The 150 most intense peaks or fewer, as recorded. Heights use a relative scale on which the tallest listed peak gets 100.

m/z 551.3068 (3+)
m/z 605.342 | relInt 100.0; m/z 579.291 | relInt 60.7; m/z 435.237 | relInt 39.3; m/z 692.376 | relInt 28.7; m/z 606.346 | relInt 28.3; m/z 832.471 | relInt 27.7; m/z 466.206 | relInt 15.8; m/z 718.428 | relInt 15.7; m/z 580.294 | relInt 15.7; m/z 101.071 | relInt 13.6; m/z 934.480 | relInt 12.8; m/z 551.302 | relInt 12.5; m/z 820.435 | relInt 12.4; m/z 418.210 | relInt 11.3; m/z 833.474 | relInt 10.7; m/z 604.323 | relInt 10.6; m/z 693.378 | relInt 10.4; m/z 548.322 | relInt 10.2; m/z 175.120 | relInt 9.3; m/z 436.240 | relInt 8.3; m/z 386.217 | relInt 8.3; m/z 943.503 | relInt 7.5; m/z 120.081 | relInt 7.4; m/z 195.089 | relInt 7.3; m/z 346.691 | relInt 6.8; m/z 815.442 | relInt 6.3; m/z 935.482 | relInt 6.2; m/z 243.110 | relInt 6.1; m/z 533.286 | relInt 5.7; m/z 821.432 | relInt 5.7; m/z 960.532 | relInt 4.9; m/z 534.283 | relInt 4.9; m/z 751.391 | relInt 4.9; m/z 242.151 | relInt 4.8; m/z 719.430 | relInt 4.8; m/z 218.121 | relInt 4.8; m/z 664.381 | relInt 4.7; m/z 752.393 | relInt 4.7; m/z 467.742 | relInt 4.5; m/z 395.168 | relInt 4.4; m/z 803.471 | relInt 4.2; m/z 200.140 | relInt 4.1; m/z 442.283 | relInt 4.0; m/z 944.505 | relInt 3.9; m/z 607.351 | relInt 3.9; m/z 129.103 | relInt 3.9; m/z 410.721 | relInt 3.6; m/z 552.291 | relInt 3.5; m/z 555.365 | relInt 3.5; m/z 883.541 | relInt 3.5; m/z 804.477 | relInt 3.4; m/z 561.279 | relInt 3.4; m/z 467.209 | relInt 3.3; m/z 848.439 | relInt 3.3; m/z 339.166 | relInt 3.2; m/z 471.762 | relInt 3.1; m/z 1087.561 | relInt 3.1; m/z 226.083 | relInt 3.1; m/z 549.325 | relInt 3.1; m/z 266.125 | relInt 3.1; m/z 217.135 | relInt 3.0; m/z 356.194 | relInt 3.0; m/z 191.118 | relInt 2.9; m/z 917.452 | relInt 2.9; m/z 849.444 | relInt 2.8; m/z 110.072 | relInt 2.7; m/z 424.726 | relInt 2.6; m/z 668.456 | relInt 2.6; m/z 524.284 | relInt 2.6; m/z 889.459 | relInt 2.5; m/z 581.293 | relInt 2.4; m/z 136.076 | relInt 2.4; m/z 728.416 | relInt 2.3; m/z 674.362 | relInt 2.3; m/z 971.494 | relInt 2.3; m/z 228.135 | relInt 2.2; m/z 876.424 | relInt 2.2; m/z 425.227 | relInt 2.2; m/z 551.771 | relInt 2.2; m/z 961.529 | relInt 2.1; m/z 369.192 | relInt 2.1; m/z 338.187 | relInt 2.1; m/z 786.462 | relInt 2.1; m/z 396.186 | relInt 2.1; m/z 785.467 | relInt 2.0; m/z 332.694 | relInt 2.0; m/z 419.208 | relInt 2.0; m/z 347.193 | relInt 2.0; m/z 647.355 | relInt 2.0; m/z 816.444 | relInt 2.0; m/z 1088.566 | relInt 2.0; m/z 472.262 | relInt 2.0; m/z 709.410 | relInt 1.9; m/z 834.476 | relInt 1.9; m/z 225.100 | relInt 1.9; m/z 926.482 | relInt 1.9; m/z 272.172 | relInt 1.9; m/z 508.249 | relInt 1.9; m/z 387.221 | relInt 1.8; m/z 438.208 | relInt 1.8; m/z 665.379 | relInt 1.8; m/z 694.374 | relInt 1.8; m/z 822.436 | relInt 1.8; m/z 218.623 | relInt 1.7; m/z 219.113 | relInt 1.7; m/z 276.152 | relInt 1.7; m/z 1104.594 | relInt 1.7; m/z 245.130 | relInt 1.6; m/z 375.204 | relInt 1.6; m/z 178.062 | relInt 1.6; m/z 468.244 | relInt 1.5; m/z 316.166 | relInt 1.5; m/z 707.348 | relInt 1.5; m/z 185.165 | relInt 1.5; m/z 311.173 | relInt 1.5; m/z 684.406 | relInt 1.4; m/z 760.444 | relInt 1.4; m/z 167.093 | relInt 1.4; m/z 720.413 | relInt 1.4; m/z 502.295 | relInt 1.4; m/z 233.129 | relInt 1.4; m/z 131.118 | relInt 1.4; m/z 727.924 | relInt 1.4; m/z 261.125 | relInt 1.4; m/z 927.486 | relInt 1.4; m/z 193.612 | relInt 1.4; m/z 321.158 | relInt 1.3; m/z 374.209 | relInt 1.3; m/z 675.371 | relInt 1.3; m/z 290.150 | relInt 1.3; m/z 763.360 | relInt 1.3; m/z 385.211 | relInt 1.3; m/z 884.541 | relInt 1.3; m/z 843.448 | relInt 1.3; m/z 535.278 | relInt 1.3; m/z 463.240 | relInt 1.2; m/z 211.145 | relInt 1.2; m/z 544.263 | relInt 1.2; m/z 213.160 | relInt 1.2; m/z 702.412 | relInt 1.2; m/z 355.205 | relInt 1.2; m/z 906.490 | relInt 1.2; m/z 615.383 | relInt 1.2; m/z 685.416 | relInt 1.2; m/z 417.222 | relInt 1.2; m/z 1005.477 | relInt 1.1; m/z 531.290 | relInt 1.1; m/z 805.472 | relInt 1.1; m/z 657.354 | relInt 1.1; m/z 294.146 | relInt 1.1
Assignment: GHAEALLQNLGLPYR
Probability correct: 99%
Modified residues: none
Calculated monoisotopic mass: 1650.8842 Da
Observed mass: 1650.899 Da
Order not shown by the fragments: G1-H2
Annotated peaks: imm(Q) 101.071, imm(H) 110.072, imm(Y) 136.076, a2 167.093, y1 175.120, b2 195.089, int NL-CO 200.140, int LP 211.145, y3^2 218.121, y3^2 M+1 218.623, int NL 228.135, int PY-CO 233.129, int LQ 242.151, int QN 243.110, int PY 261.125, b3 266.125, b6^2 290.150, y2-NH3 321.158, y2 338.187, b7^2 346.691, b7^2 M+1 347.193, int LQN 356.194, int LPY 374.209, int AEAL 385.211, b4 395.168, b8^2 410.721, y3-NH3 418.210, y3 435.237, y3 M+1 436.240, a5 438.208, b5 466.206, b5 M+1 467.209, b9^2 467.742, b9^2 M+1 468.244, b10^2 524.284, y4-NH3 531.290, y4 548.322, y4 M+1 549.325, p^3 551.302, b6-H2O 561.279, b6 579.291, b6 M+1 580.294, b6 M+2 581.293, y5 605.342, y5 M+1 606.346, y5 M+2 607.351, a7 664.381, a7 M+1 665.379, b7-H2O 674.362, b7-H2O M+1 675.371, b7 692.376, b7 M+1 693.378, y6 718.428, y6 M+1 719.430, y13-H2O^2 720.413, y7-NH3 815.442, y7-NH3 M+1 816.444, b8 820.435, b8 M+1 821.432, b8 M+2 822.436, y7 832.471, y7 M+1 833.474, y7 M+2 834.476, b9-NH3 917.452, b9 934.480, b9 M+1 935.482, y8-NH3 943.503, y8-NH3 M+1 944.505, y8 960.532, y8 M+1 961.529, b11-NH3 1087.561, b11-NH3 M+1 1088.566, b11 1104.594

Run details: Organisms in this study: Nitratidesulfovibrio vulgaris str. Hildenborough and Methanococcus maripaludis S2. Sample details: material: whole cells; medium: CCMA medium, anaerobic, 37 °C; time: stationary phase. Enzyme used for proteolysis: trypsin. Acquisition details: instrument Orbitrap Exploris 480, fragmentation HCD.